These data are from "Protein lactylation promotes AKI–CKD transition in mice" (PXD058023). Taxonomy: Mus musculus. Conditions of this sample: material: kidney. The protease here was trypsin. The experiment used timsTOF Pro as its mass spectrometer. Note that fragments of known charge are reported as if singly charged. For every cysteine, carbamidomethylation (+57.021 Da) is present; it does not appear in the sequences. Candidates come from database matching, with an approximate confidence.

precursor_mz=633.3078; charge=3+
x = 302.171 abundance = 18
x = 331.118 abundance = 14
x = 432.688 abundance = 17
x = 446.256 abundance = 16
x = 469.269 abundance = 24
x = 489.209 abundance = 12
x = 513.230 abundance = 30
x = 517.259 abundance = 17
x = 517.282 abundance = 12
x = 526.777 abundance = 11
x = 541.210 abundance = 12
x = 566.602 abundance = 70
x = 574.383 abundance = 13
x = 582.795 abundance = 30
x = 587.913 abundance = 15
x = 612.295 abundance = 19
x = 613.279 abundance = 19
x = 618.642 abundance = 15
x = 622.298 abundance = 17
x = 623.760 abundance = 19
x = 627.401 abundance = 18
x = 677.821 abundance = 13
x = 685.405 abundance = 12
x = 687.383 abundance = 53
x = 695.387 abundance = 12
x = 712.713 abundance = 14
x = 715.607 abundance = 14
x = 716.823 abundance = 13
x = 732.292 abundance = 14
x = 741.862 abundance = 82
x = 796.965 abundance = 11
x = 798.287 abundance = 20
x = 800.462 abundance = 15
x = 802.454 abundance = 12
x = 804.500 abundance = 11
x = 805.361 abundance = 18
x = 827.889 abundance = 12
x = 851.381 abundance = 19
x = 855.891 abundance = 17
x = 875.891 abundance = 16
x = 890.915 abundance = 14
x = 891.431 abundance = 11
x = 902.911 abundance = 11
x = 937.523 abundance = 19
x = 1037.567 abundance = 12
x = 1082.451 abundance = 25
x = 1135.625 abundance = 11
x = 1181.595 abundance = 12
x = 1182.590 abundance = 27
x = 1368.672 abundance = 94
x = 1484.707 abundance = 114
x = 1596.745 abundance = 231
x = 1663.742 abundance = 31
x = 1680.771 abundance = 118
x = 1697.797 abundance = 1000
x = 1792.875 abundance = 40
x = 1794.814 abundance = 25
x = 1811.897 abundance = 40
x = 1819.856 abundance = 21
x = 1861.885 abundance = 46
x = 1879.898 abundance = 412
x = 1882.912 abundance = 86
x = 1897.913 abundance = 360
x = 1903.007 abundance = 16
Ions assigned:
y3 +K(hib)HF 517.282
y5 +AV 687.383
y6 +L 800.462
y7 +H 937.523
y7++ 469.269
y8++ +D 526.777
y9 +E 1181.595
y11++ +DW 741.862
y12 +N 1596.745
y13 +T 1697.797
y13+++ 566.602
b3 +SLT 302.171
y9-NH3++ 582.795
y13-NH3 1680.771
y14-H2O 1792.875
b5-H2O 513.230
b9-NH3++ 541.210
p 1897.913
Leading candidate: SLTNDWEDHLAVK(hib)HF
Posterior probability: 0.90
PTMs: hydroxyisobutyrylation on K13; Elemental formula: C86H124N22O27; Calculated mass: 1896.9006 Da; Taxon: Mus musculus; Measured neutral mass: 1896.902 Da; Order taken from the database: S1-L2, D5-W6, A11-V12, K13-F15